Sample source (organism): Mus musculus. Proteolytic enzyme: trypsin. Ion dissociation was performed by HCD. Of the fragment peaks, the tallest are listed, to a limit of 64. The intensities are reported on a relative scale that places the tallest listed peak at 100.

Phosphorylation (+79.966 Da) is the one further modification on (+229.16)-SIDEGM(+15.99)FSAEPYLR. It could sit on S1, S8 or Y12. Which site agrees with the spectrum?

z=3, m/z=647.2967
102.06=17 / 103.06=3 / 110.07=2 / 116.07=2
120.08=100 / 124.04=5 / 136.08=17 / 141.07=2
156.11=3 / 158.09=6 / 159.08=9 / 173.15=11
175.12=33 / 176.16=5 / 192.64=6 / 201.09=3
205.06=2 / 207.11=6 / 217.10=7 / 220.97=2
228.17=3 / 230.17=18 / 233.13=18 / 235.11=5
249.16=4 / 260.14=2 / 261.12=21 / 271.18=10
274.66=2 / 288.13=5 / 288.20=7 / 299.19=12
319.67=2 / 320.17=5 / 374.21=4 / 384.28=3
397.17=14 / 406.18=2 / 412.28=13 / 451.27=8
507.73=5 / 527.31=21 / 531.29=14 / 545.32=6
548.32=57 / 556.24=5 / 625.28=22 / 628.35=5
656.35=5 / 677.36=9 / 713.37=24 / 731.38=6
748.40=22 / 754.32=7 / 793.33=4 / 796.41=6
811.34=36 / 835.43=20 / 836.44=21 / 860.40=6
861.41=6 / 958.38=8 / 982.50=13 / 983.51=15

Assigned site S1: (+229.16)-S(+79.97)IDEGM(+15.99)FSAEPYLR. Agreement with b3 at 625.28, b5 at 811.34 and y7 at 835.43 is found for S1 but not for S8. The evidence from y4 at 548.32, b3 at 625.28 and y6 at 748.40 fits S1 and not Y12.

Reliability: 99%
Assignments:
immonium E: 102.06
immonium F: 120.08
immonium Y: 136.08
int. SA-H2O: 141.07
y1-NH3: 158.09
int. SA: 159.08
y1: 175.12
int. AE: 201.09
int. GM(+15.99): 205.06
int. FS-CO: 207.11
int. FS-H2O: 217.10
whole tag: 230.17
int. PY-CO: 233.13
int. FS: 235.11
int. PY: 261.12
y2-NH3: 271.18
y4^2: 274.66
y2: 288.20
int. PYL: 374.21
b1: 397.17
b2-H3PO4: 412.28
y3: 451.27
b3-H3PO4: 527.31
y4-NH3: 531.29
y4: 548.32
b3: 625.28
b4-H3PO4: 656.35
y5: 677.36
b5-H3PO4: 713.37
y6-NH3: 731.38
y6: 748.40
b4: 754.32
b5-H2O: 793.33
b5: 811.34
y7: 835.43
b6-H3PO4: 860.40
b6: 958.38
y8: 982.50
y8 13C: 983.51